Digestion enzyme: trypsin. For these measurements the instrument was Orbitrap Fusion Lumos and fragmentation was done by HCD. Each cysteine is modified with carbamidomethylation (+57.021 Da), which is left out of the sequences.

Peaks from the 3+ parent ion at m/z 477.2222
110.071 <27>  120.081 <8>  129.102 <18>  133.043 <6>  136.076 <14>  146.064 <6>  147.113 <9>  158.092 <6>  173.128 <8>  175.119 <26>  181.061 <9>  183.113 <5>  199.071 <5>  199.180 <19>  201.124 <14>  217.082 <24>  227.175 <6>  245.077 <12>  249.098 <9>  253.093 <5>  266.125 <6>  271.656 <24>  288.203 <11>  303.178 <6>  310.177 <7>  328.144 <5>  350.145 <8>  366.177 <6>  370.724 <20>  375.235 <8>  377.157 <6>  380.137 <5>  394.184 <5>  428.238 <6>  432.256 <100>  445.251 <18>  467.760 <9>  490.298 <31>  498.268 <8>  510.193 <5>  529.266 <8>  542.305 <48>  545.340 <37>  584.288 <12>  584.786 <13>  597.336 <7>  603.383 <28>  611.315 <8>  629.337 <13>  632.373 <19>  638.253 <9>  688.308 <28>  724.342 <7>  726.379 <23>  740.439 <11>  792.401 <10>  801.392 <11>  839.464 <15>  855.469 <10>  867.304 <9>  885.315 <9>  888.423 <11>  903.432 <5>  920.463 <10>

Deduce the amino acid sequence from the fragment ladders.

A neutral mass of 1428.645 Da follows from the precursor at m/z 477.2222 with charge 3+.

y ions in order from the C-terminus, measured from water plus a proton (19.018):
y1 175.119: +156.101 = R
y2 288.203: +113.084 = L/I
y3 375.235: +87.032 = S
y4 432.256: +57.021 = G
y5 545.340: +113.084 = L/I
y6 632.373: +87.033 = S
y7 792.401: +160.028 = C(+57.02)
y8 920.463: +128.062 = Q
Last y ion to MH+: 509.19 = an unresolved gap

Starting from a proton (1.007), the b series reads from the N-terminus:
b2 245.077: +244.070 = maybe D + E, or M(+15.99) + P; order not shown
b4 510.193: +265.116 = maybe H + Q; order not shown
b5 638.253: +128.060 = Q
b7 885.315: +247.062 = maybe C(+57.02) + S; order not shown

So far the sequence reads (244.070 Da)(265.116 Da)QCSLGSLR, with masses in place of the unread parts. Each L may be isoleucine.

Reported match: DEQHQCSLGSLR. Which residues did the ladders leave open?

DE weighs 244.070, for the gap of 244.070.
QH weighs 265.117, for the gap of 265.116.
Whole peptide: calculated 1428.642 Da, measured 1428.645.

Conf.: secure, 99%
Peak identities: 110.071 is imm(H) | 133.043 is imm(C(cam)) | 158.092 is y1-NH3+ | 173.128 is SL-CO internal | 175.119 is y1+ | 183.113 is SL-H2O internal | 201.124 is SL internal | 217.082 is a2+ | 245.077 is b2+ | 266.125 is QH internal | 288.203 is y2+ | 375.235 is y3+ | 394.184 is QHQ internal | 432.256 is y4+ | 510.193 is b4+ | 529.266 is y9++ | 545.340 is y5+ | 584.288 is y10-H2O++ | 584.786 is y10-NH3++ | 632.373 is y6+ | 638.253 is b5+ | 792.401 is y7+ | 867.304 is b7-H2O+ | 885.315 is b7+ | 903.432 is y8-NH3+ | 920.463 is y8+
Probable co-eluting peptide: ILEVHVDK, 2+, precursor 476.78. Ions: 147.113 is y1+ | 227.175 is b2+ | 498.268 is y4+ | 597.336 is y5+ | 726.379 is y6+ | 839.464 is y7+